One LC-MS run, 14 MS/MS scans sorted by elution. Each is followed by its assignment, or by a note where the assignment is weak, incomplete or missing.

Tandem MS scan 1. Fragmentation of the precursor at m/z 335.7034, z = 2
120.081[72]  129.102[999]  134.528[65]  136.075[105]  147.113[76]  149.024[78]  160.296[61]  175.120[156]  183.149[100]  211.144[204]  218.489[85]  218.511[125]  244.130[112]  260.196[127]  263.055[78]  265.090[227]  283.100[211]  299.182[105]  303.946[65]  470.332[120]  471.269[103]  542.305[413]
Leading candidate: KGAAPAR
Certainty: 0.85
Precursor error: +0.1 ppm | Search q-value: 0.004
Annotated peaks:
175.120 y(1)
542.305 y(6)

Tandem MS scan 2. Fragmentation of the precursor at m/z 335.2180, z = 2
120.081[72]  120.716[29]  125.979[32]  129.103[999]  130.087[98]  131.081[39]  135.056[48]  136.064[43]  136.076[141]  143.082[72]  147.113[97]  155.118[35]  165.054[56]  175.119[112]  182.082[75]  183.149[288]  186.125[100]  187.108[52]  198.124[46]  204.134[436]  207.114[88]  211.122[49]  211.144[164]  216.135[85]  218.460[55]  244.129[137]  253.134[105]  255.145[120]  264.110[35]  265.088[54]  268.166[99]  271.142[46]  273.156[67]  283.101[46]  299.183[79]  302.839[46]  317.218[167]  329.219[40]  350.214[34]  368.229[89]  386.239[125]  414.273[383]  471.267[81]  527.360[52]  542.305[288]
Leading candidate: AALPVAK
Certainty: 0.90
Precursor error: -1.0 ppm | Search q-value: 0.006
Annotated peaks:
147.113 y(1)
317.218 y(3)
414.273 y(4)
527.360 y(5)
143.082 b(2)
129.103 y(1)-18
130.087 y(1)-17

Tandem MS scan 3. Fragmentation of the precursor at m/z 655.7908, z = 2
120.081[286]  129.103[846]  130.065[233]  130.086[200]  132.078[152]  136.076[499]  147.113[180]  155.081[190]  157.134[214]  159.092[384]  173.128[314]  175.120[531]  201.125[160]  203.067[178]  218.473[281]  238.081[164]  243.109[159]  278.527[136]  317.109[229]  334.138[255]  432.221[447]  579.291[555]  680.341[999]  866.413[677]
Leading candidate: SDNQWTFGAER
Certainty: 0.99
Precursor error: -1.3 ppm | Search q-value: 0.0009
Annotated peaks:
175.120 y(1)
432.221 y(4)
579.291 y(5)
680.341 y(6)
866.413 y(7)
203.067 b(2)
317.109 b(3)
243.109 internal-NQ
120.081 imm F
159.092 imm W

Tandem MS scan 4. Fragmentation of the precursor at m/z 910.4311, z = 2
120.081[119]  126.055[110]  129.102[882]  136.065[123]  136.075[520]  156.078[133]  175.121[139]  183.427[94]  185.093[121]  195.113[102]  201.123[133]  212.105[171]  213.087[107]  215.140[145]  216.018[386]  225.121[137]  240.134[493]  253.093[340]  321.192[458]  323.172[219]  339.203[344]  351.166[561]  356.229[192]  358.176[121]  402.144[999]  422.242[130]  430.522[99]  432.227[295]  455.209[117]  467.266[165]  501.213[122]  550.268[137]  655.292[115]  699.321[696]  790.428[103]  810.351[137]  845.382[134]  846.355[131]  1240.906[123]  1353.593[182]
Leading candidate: [Gln->pyro-Glu]-QKVQPDLEAEPTVHDM
Certainty: 0.90
Precursor error: +1.0 ppm | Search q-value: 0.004
Annotated peaks:
402.144 y(3)
501.213 y(4)
699.321 y(6)
1353.593 y(12)
240.134 b(2)
339.203 b(3)
467.266 b(4)
810.351 y(7)-18
321.192 b(3)-18
356.229 internal-KVQ
655.292 internal-PDLEAE

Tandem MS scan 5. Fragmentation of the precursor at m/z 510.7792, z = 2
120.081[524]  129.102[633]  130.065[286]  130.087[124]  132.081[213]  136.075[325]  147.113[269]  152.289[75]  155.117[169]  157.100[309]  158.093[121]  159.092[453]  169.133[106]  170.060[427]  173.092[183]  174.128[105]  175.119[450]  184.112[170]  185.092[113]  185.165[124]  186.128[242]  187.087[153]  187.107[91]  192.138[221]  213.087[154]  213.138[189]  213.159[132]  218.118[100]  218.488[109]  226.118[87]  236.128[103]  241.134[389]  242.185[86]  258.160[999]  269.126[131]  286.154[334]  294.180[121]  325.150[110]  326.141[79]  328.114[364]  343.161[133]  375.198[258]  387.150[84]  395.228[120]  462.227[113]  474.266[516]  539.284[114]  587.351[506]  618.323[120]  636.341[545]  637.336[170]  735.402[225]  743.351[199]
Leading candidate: WVVPSGTFK
Certainty: 0.99
Precursor error: -0.2 ppm | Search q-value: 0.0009
Annotated peaks:
147.113 y(1)
294.180 y(2)
395.228 y(3)
539.284 y(5)
636.341 y(6)
735.402 y(7)
286.154 b(2)
129.102 y(1)-18
130.087 y(1)-17
218.118 y(4)-17^2
618.323 y(6)-18
258.160 a(2)
343.161 internal-PSGT
120.081 imm F
159.092 imm W
Probable second peptide in the scan: LKDDGVDVVLVAER (3+, m/z 509.95): y(1) 175.119, b(2) 242.185, y(3) 375.198, y(4) 474.266, y(5) 587.351, b(7) 743.351

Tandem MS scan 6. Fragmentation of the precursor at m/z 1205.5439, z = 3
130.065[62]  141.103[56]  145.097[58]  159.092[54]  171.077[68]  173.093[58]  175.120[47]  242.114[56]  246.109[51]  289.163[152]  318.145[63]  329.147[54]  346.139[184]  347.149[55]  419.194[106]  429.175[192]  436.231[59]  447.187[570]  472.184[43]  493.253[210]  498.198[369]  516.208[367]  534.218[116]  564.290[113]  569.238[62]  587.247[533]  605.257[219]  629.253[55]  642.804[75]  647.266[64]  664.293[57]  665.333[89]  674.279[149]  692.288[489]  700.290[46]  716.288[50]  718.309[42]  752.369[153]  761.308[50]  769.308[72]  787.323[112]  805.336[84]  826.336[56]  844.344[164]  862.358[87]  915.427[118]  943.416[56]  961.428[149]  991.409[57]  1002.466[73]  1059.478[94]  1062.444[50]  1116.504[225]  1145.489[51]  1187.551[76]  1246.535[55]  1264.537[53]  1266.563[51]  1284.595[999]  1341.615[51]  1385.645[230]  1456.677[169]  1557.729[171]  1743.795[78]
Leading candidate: QYATSASSTVAPSSSSGGSSAWTATPAGGSYSTAGFGGR
Certainty: 0.90
Precursor error: -2.6 ppm | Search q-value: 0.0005
Annotated peaks:
175.120 y(1)
289.163 y(3)
436.231 y(4)
493.253 y(5)
564.290 y(6)
665.333 y(7)
752.369 y(8)
915.427 y(9)
1002.466 y(10)
1059.478 y(11)
1116.504 y(12)
1187.551 y(13)
1284.595 y(14)
642.804 y(14)^2
1385.645 y(15)
1456.677 y(16)
1557.729 y(17)
1743.795 y(18)
346.139 b(3)-17
447.187 b(4)-17
534.218 b(5)-17
605.257 b(6)-17
692.288 b(7)-17
145.097 internal-AT-28
173.093 internal-AT
246.109 internal-SAS
159.092 imm W

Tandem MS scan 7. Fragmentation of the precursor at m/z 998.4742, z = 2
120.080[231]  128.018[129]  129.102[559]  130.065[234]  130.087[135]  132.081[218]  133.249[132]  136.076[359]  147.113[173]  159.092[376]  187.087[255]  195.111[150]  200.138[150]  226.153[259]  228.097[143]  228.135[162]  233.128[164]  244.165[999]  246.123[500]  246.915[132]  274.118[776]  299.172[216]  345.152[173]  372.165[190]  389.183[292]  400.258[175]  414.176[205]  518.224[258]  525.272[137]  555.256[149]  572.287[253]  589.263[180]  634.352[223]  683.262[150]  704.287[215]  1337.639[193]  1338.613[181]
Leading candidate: SWANLSPYQEADSFGVPK
Certainty: 0.90
Precursor error: -1.8 ppm | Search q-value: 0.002
Annotated peaks:
147.113 y(1)
244.165 y(2)
400.258 y(4)
634.352 y(6)
1337.639 y(12)
274.118 b(2)
345.152 b(3)
572.287 b(5)
129.102 y(1)-18
130.087 y(1)-17
226.153 y(2)-18
555.256 b(5)-17
246.123 a(2)
200.138 internal-NL-28
228.135 internal-NL
299.172 internal-ANL
372.165 internal-WAN
389.183 internal-PYQ
518.224 internal-PYQE
589.263 internal-PYQEA
704.287 internal-PYQEAD
120.080 imm F
136.076 imm Y
159.092 imm W

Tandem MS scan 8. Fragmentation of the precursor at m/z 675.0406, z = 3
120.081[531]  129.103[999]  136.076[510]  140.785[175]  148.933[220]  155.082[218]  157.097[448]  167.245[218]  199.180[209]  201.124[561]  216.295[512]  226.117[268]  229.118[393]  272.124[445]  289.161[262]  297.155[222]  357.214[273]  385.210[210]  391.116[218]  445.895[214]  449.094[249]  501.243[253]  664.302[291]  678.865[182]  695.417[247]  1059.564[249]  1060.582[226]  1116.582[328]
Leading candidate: GVDILLGPAAGPLGKYPDGGR
Certainty: 0.90
Precursor error: +5.0 ppm | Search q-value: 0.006
Annotated peaks:
289.161 y(3)
501.243 y(5)
664.302 y(6)
1059.564 y(10)
1116.582 y(11)
157.097 b(2)
272.124 b(3)
385.210 b(4)
129.103 a(2)
357.214 a(4)
155.082 internal-GP
201.124 internal-DI-28
226.117 internal-GPA
229.118 internal-DI
297.155 internal-GPAA
136.076 imm Y

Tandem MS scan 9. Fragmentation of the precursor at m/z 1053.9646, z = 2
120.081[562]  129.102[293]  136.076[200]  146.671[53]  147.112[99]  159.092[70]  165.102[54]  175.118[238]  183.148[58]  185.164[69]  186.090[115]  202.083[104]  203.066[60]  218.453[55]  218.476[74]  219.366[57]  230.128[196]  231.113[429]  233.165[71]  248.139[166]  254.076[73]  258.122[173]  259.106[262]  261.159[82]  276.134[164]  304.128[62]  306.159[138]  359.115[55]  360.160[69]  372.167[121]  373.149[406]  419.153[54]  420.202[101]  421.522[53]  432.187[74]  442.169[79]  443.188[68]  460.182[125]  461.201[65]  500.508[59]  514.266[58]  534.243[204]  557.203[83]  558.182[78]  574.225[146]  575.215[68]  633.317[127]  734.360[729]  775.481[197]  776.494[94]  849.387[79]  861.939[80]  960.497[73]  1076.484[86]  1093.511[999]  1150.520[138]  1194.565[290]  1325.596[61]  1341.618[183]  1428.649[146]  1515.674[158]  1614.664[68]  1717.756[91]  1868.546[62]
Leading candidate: QFNSDSSFTPFDTVNNMR
Certainty: 0.99
Precursor error: +1.6 ppm | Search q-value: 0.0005
Annotated peaks:
175.118 y(1)
306.159 y(2)
420.202 y(3)
534.243 y(4)
633.317 y(5)
734.360 y(6)
849.387 y(7)
1093.511 y(9)
1194.565 y(10)
1341.618 y(11)
1428.649 y(12)
1515.674 y(13)
1717.756 y(15)
276.134 b(2)
1076.484 y(9)-17
258.122 b(2)-18
259.106 b(2)-17
372.167 b(3)-18
373.149 b(3)-17
460.182 b(4)-17
574.225 b(5)-18
575.215 b(5)-17
248.139 a(2)
202.083 internal-NS
203.066 internal-SD
461.201 internal-TPFD
120.081 imm F

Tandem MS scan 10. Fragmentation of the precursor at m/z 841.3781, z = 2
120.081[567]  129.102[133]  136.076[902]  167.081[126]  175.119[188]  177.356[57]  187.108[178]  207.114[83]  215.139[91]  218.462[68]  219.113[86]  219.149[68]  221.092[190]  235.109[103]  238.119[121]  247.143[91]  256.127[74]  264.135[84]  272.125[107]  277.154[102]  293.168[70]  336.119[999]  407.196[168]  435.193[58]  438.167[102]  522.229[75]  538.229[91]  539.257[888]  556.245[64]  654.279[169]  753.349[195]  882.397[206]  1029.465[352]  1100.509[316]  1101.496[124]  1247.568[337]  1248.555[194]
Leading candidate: YGDVFAFEVDGYGSR
Certainty: 0.99
Precursor error: -0.2 ppm | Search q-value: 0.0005
Annotated peaks:
175.119 y(1)
539.257 y(5)
654.279 y(6)
753.349 y(7)
882.397 y(8)
1029.465 y(9)
1100.509 y(10)
1247.568 y(11)
221.092 b(2)
336.119 b(3)
435.193 b(4)
522.229 y(5)-17
219.113 internal-FA
219.149 internal-VF-28
247.143 internal-VF
272.125 internal-GDV
120.081 imm F
136.076 imm Y

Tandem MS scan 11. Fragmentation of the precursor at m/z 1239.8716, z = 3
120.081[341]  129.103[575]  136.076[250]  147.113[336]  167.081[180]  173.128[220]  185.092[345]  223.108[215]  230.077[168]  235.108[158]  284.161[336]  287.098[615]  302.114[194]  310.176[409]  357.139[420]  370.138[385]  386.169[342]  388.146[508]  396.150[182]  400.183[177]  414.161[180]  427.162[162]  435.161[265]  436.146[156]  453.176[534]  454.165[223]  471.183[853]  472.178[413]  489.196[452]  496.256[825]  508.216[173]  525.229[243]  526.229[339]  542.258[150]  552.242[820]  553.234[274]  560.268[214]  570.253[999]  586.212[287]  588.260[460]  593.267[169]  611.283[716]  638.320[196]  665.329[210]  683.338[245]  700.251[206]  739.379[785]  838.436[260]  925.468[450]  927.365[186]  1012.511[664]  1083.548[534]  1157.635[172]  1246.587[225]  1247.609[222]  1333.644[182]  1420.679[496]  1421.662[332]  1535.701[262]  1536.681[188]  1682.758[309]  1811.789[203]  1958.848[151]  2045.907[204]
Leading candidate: GGGDTTVIGGPSGDDGGNSASFEFDSSYASSVKDWYK
Certainty: 0.99
Precursor error: -2.6 ppm | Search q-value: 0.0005
Annotated peaks:
147.113 y(1)
310.176 y(2)
496.256 y(3)
611.283 y(4)
739.379 y(5)
838.436 y(6)
925.468 y(7)
1012.511 y(8)
1083.548 y(9)
1333.644 y(11)
1420.679 y(12)
1535.701 y(13)
1682.758 y(14)
1811.789 y(15)
2045.907 y(17)
287.098 b(4)
388.146 b(5)
489.196 b(6)
588.260 b(7)
129.103 y(1)-18
593.267 y(4)-18
370.138 b(5)-18
471.183 b(6)-18
570.253 b(7)-18
683.338 b(8)-18
560.268 a(7)
167.081 internal-PS-18
185.092 internal-PS
230.077 internal-GGD
235.108 internal-SF
302.114 internal-DW
357.139 internal-PSGD
120.081 imm F
136.076 imm Y

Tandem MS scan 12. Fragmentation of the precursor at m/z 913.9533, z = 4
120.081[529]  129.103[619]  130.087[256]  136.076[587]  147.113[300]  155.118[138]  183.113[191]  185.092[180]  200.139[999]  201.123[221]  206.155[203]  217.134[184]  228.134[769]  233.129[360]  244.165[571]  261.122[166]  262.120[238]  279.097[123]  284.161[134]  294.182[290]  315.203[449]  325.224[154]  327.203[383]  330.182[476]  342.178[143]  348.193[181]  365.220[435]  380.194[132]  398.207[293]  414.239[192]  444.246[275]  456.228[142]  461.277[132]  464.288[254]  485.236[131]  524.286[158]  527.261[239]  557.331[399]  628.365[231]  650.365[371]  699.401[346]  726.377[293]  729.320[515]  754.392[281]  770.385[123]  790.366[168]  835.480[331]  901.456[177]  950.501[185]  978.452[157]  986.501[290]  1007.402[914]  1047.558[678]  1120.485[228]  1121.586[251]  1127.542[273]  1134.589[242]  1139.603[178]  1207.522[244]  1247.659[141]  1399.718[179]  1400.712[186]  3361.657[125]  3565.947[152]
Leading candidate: NLVSPVKNAESPYPPFGGASDYDLSPDGKWVAFK
Certainty: 0.90
Precursor error: -1.2 ppm | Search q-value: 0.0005
Annotated peaks:
147.113 y(1)
294.182 y(2)
365.220 y(3)
183.113 y(3)^2
464.288 y(4)
650.365 y(5)
835.480 y(7)
950.501 y(8)
1047.558 y(9)
524.286 y(9)^2
1134.589 y(10)
1247.659 y(11)
1127.542 y(21)^2
228.134 b(2)
327.203 b(3)
414.239 b(4)
1139.603 b(11)
1399.718 b(13)
129.103 y(1)-18
130.087 y(1)-17
348.193 y(3)-17
754.392 y(13)-18^2
1121.586 b(11)-18
200.139 a(2)
185.092 internal-SP
201.123 internal-LS
233.129 internal-PY-28
261.122 internal-PY
262.120 internal-FGG
279.097 internal-DY
284.161 internal-VSP
325.224 internal-PVK
342.178 internal-PPF
527.261 internal-PPFGGA
120.081 imm F
136.076 imm Y
1400.712 b(13)+i

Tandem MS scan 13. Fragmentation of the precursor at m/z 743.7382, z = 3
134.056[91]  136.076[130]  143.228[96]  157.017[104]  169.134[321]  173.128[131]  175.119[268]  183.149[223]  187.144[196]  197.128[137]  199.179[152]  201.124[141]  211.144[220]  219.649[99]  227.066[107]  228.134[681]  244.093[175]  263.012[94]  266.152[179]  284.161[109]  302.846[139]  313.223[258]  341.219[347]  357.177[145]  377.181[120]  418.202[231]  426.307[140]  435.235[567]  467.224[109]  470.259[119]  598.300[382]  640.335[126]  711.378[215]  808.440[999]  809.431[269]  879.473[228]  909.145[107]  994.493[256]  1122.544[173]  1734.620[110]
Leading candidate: GGLLIEQPVSIQDAPLYPYR
Certainty: 0.50
Other candidates: GGLIIEQPVSIQDAPLYPYR, probability 0.50
These differ only by I and L, which have the same mass.
Annotated peaks, assuming the first:
175.119 y(1)
435.235 y(3)
598.300 y(4)
711.378 y(5)
808.440 y(6)
879.473 y(7)
994.493 y(8)
228.134 b(3)
341.219 b(4)
313.223 a(4)
169.134 internal-PV-28
173.128 internal-SI-28
183.149 internal-PL-28
197.128 internal-PV
201.124 internal-SI
211.144 internal-PL
244.093 internal-QD
266.152 internal-PVS-18
284.161 internal-PVS
357.177 internal-IQD
640.335 internal-PVSIQD
136.076 imm Y

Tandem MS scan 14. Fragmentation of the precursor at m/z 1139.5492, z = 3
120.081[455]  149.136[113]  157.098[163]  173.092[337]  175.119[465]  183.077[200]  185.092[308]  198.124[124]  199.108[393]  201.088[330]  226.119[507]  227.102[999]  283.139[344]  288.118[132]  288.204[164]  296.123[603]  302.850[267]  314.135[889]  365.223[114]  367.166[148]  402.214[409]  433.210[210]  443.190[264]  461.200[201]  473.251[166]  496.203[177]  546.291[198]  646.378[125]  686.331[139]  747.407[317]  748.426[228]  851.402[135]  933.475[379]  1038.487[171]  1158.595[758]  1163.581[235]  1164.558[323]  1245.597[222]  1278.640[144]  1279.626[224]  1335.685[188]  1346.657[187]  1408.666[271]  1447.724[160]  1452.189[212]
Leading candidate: EASPESFLETPVYRDTFTTSPQGETWTAIR
Certainty: 0.90
Precursor error: +1.4 ppm | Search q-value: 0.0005
Annotated peaks:
175.119 y(1)
288.204 y(2)
646.378 y(5)
747.407 y(6)
933.475 y(8)
1158.595 y(10)
1346.657 y(12)
1447.724 y(13)
1163.581 y(20)^2
1278.640 y(22)^2
1452.189 y(25)^2
201.088 b(2)
288.118 b(3)
183.077 b(2)-18
367.166 b(4)-18
496.203 b(5)-18
173.092 a(2)
283.139 internal-PQG
296.123 internal-SPE-18
314.135 internal-SPE
461.200 internal-PESF
120.081 imm F

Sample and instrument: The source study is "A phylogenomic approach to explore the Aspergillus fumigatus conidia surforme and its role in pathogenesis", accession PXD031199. Recorded for this sample: material: conidial surface peptides (trypsin shaving); medium: potato dextrose agar. Digestion enzyme: trypsin. Spectra were acquired on Q Exactive HF.